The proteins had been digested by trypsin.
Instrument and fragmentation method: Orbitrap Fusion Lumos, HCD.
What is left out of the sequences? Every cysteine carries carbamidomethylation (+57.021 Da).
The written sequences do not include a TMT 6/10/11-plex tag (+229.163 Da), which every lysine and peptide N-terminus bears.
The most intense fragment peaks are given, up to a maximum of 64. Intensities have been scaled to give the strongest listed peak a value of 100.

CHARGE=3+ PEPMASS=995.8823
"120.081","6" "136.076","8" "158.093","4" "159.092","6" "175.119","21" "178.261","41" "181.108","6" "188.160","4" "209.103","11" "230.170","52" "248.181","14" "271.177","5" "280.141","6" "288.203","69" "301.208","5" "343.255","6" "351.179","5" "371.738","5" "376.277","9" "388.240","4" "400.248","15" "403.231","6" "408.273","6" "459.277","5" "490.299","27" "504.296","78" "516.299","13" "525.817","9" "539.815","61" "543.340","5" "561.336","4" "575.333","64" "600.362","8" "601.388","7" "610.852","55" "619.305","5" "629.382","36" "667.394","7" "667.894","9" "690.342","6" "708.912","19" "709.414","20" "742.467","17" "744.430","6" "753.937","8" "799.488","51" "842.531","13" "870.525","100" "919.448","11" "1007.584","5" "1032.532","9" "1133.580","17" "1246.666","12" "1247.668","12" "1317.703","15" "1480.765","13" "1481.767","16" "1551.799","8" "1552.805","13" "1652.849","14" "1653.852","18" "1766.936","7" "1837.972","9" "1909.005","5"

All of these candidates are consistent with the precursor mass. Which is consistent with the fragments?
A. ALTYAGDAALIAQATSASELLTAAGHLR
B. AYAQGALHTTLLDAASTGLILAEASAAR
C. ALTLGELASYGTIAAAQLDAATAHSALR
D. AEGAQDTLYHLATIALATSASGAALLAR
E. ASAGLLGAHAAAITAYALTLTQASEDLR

E = ASAGLLGAHAAAITAYALTLTQASEDLR. Ion matches (b and y): 3 for A, 2 for B, 3 for C, 2 for D and 27 for E.

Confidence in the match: 99%
Assignments: 136.076 = immonium Y, 158.093 = y1-17, 175.119 = y1, 181.108 = int(AH-28), 209.103 = int(AH), 230.170 = intact tag, 271.177 = y2-17, 280.141 = int(AHA), 288.203 = y2, 301.208 = b1, 351.179 = int(AHAA), 388.240 = b2, 403.231 = y3, 459.277 = b3, 504.296 = b9^2, 516.299 = b4, 539.815 = b10^2, 575.333 = b11^2, 601.388 = a5, 610.852 = b12^2, 619.305 = y5, 629.382 = b5, 667.394 = b13^2, 667.894 = b13^2 13C, 690.342 = y6, 708.912 = b14-18^2, 709.414 = b14-18^2 13C, 742.467 = b6, 744.430 = b15-18^2, 799.488 = b7, 842.531 = a8, 870.525 = b8, 919.448 = y8, 1007.584 = b9, 1032.532 = y9, 1133.580 = y10, 1246.666 = y11, 1247.668 = y11 13C, 1317.703 = y12, 1480.765 = y13, 1481.767 = y13 13C, 1551.799 = y14, 1552.805 = y14 13C, 1652.849 = y15, 1653.852 = y15 13C